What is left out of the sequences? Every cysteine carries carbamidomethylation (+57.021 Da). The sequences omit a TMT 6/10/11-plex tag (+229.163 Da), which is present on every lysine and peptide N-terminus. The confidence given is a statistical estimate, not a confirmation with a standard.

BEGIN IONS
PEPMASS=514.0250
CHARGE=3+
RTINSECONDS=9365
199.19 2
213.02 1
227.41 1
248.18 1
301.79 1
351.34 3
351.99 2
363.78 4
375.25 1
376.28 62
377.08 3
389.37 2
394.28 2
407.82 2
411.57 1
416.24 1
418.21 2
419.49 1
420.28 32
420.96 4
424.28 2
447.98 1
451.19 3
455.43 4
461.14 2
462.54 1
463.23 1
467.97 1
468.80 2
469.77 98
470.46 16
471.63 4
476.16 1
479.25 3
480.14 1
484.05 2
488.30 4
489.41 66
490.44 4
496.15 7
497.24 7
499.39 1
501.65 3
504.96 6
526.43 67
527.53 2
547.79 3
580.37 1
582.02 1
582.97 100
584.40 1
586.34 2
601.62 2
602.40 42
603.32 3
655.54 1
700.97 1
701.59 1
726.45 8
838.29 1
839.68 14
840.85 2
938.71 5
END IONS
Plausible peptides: {"AALLGALVLIK": "99%"}
Modifications: only the fixed ones
Chemical formula: C68[13C]8H136N14[15N]2O16
Calculated mass: 1539.0529 Da
Bonds covered: 5 of 10
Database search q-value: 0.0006
From protein: Proteasome activator subunit 4 (PAPYR_5487, A0ABQ8UJY1)
Location: 205-215
Organism: Paratrimastix pyriformis
Precursor neutral mass: 1539.053 Da
Order not shown by the fragments: A1-A6
Fragment matches: 376.28 y1, 489.41 y2, 602.40 y3, 351.34 y4^2+, 726.45 b6, 363.78 b6^2+, 839.68 b7, 420.28 b7^2+, 938.71 b8, 469.77 b8^2+, 526.43 b9^2+, 582.97 b10^2+, 490.44 y2 isotope, 603.32 y3 isotope, 840.85 b7 isotope

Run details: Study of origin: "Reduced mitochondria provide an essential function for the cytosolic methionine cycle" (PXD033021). The sample material stems from Paratrimastix pyriformis. Conditions of this sample: material: cells; tmt channels: differential centrifugation subcellular fractions (LOPIT). Protease used: trypsin. Measured on Orbitrap Fusion (CID). Fragment tolerance: 0.5 m/z.